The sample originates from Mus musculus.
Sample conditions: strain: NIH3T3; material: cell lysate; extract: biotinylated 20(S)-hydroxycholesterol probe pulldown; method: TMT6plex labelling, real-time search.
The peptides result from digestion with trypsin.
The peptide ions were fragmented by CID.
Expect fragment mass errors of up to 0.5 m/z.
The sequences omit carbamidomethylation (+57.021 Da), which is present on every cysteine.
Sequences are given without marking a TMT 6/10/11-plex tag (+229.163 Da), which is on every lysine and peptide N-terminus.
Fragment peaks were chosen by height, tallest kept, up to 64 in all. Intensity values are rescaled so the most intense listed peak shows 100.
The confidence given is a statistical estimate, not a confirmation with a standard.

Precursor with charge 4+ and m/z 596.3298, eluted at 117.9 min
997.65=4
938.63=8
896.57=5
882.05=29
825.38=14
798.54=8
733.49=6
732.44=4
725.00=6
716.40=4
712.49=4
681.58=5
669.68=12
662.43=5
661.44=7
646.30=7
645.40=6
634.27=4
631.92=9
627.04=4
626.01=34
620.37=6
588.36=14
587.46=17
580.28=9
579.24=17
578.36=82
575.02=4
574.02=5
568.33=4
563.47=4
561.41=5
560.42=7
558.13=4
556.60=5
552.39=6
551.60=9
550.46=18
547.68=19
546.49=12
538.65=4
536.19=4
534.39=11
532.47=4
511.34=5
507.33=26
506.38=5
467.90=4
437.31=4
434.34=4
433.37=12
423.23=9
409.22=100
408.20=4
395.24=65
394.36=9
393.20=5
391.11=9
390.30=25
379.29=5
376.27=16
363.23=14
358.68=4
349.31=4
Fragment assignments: 376.27 y1 +K, 507.33 y2 +M, 620.37 y3 +I, 733.49 y4 +L, 631.92 y8²⁺, 681.58 y9²⁺ +V, 725.00 y10²⁺ +S, 798.54 y11²⁺ +M[+15.9949], 645.40 b5, 394.36 b7²⁺ +AA, 712.49 b12²⁺, 882.05 b15²⁺ +PEL, 938.63 b16²⁺ +I
Rank 1: SGTGIAAM[+15.9949]SVM[+15.9949]RPELIMK [99%]
Mods: oxidation on M8 and oxidation on M11
Elemental formula: C96[13C]8H182N24[15N]2O30S3
Error: +0.6 ppm
Bonds covered: 10 of 17
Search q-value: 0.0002
Protein: V-type proton ATPase 16 kDa proteolipid subunit c (Atp6v0c, P63082)
Position in protein: 37-54
Protein's organism: Mus musculus
Precursor neutral mass: 2381.290 Da
Stretches of unproven order: S1-I5, M11-R12, P13-E14